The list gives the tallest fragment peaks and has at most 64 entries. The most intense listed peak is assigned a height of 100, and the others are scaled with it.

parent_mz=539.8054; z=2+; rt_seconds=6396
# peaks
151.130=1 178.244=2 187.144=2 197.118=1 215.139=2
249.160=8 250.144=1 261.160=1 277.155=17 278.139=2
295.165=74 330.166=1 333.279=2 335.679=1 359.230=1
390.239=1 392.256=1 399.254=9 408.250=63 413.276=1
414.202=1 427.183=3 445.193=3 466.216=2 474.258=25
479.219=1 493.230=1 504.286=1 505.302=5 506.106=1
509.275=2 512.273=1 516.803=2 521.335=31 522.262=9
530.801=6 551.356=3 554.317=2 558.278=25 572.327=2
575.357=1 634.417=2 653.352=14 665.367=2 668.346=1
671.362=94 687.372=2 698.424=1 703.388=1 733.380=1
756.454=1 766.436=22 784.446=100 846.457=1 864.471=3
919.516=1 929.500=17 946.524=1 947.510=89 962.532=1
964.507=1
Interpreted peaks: 295.17 is y2 +YI, 408.25 is y3 +L, 521.34 is y4 +L, 634.42 is y5 +L, 864.47 is y7 +DD, 215.14 is b2 +TL, 330.17 is b3 +D, 445.19 is b4 +D, 558.28 is b5 +L, 671.36 is b6 +L, 784.45 is b7 +L, 947.51 is b8 +Y, 277.16 is y2-H2O, 390.24 is y3-H2O, 846.46 is y7-H2O, 427.18 is b4-H2O, 653.35 is b6-H2O, 766.44 is b7-H2O, 929.50 is b8-H2O, 187.14 is a2, 756.45 is a7, 919.52 is a8, 530.80 is parent-H2O^2+
ID: TLDDLLLYI [99%]
PTMs: none
Formula: C51H83N9O16
Monoisotopic mass: 1077.5958 Da
Error: +0.4 ppm
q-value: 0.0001
Protein match: Olfactomedin-4 (OLFM4, Q6UX06)
Protein positions: 308-316
Protein's organism: Homo sapiens
Precursor neutral mass: 1077.596 Da
Residues the ladder does not order: T1-L2

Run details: The sample was taken from Homo sapiens. Recorded for this sample: material: CD34-enriched hematopoietic progenitor cells from mobilized blood; clinical group: benign (no hematological malignancy); extract: HLA class I peptides (W6/32 immunoaffinity); method: nano-LC-MS/MS, Orbitrap Fusion Lumos, CID, positive. There was no protease digestion in this experiment. Fragment ions were generated by CID.